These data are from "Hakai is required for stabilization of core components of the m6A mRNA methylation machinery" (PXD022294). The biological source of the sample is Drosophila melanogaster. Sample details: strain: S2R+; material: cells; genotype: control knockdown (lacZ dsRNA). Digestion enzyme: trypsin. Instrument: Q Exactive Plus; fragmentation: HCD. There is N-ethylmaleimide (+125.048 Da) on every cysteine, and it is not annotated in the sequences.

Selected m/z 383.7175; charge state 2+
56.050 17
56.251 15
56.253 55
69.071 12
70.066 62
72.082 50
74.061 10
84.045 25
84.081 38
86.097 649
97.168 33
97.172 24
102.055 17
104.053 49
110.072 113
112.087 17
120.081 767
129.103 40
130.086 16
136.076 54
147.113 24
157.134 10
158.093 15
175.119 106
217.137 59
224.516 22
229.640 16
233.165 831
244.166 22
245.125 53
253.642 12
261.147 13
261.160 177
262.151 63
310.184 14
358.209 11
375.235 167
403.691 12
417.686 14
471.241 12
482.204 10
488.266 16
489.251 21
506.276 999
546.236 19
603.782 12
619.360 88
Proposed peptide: FKMVGGK
Assignment confidence: very low
Next best: n/a
Measured neutral mass: 765.420 Da
Peak identities:
mz,ion
147.113,y1
261.160,y3
619.360,y6
310.184,y6++
506.276,b4
253.642,b4++
129.103,y1-H2O
130.086,y1-NH3
488.266,b4-H2O
489.251,b4-NH3
72.082,imm V
84.081,imm K-NH3
104.053,imm M
120.081,imm F